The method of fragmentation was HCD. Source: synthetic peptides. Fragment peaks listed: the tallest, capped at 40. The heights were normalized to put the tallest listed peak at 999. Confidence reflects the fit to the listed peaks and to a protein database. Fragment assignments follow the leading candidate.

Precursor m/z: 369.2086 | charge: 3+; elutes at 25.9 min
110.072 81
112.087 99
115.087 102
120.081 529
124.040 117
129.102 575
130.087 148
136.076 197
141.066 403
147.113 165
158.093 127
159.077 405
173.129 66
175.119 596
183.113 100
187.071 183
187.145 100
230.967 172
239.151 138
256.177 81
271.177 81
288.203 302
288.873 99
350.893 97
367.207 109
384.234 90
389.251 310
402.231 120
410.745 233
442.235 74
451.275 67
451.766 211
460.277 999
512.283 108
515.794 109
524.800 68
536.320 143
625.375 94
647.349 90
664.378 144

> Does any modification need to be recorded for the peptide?
Modifications to report: none.

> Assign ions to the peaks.
112.087: immonium R-NH3 | 120.081: immonium F | 158.093: y1-NH3 | 159.077: a2 | 175.119: y1 | 187.071: b2 | 256.177: VR internal | 271.177: y2-NH3 | 288.203: y2 | 384.234: VRQ internal | 389.251: y3 | 402.231: y6-NH3(2+) | 410.745: y6(2+) | 451.275: y7-H2O(2+) | 451.766: y7-NH3(2+) | 460.277: y7(2+) | 515.794: y8-H2O(2+) | 524.800: y8(2+) | 536.320: y4 | 647.349: y5-NH3 | 664.378: y5

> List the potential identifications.
GEVRQFTLR
Match probability: 0.99

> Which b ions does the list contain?
b2.